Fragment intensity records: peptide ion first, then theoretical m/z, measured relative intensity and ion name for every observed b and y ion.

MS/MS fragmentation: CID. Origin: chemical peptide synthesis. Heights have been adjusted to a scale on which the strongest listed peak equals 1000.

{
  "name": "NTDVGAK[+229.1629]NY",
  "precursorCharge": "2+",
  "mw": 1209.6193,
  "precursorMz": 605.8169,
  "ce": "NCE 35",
  "data": [[182.081, 10, "y1"], [216.098, 200, "b2"], [296.124, 330, "y2"], [331.125, 220, "b3"], [362.713, 20, "y4(2+)"], [391.224, 30, "y5(2+)"], [430.193, 350, "b4"], [440.758, 40, "y6(2+)"], [458.258, 140, "b7(2+)"], [487.215, 110, "b5"], [498.272, 240, "y7(2+)"], [515.280, 780, "b8(2+)"], [548.795, 190, "y8(2+)"], [558.252, 170, "b6"], [653.382, 250, "y3"], [724.419, 140, "y4"], [781.441, 1000, "y5"], [880.509, 190, "y6"], [915.510, 400, "b7"], [995.536, 170, "y7"]]
}

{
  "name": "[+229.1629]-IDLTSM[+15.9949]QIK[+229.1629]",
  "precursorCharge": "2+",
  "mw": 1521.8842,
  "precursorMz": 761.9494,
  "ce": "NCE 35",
  "data": [[343.254, 220, "b1"], [376.276, 630, "y1"], [458.281, 1000, "b2"], [476.770, 20, "y6(2+)"], [489.360, 180, "y2"], [533.312, 20, "y7(2+)"], [571.365, 290, "b3"], [590.826, 30, "y8(2+)"], [617.418, 140, "y3"], [672.413, 290, "b4"], [851.486, 170, "y5"], [906.480, 70, "b6"], [952.534, 190, "y6"], [1034.539, 150, "b7"], [1065.618, 520, "y7"], [1147.623, 280, "b8"], [1180.645, 250, "y8"]]
}

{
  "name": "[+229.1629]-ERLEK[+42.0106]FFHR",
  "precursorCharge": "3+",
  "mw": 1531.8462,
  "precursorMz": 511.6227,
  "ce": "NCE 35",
  "data": [[175.119, 270, "y1"], [230.127, 60, "y3(2+)"], [258.161, 100, "b2(2+)"], [303.661, 20, "y4(2+)"], [312.178, 50, "y2"], [314.703, 20, "b3(2+)"], [359.213, 40, "b1"], [379.224, 160, "b4(2+)"], [388.714, 30, "y5(2+)"], [453.235, 20, "y6(2+)"], [459.246, 250, "y3"], [464.277, 100, "b5(2+)"], [537.811, 160, "b6(2+)"], [587.828, 50, "y8(2+)"], [606.315, 150, "y4"], [611.345, 530, "b7(2+)"], [628.398, 10, "b3"], [679.875, 1000, "b8(2+)"], [757.441, 90, "b4"], [776.420, 130, "y5"], [905.463, 20, "y6"], [1018.547, 20, "y7"], [1074.615, 20, "b6"], [1221.683, 110, "b7"]]
}

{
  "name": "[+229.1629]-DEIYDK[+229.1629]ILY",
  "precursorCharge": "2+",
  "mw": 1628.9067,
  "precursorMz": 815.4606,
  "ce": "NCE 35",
  "data": [[345.197, 130, "b1"], [474.240, 210, "b2"], [587.324, 140, "b3"], [611.840, 560, "b6(2+)"], [643.366, 10, "y8(2+)"], [668.382, 1000, "b7(2+)"], [724.924, 820, "b8(2+)"], [750.387, 130, "b4"], [765.507, 660, "y4"], [865.414, 770, "b5"], [880.534, 70, "y5"], [1043.597, 160, "y6"], [1156.682, 140, "y7"], [1285.724, 100, "y8"]]
}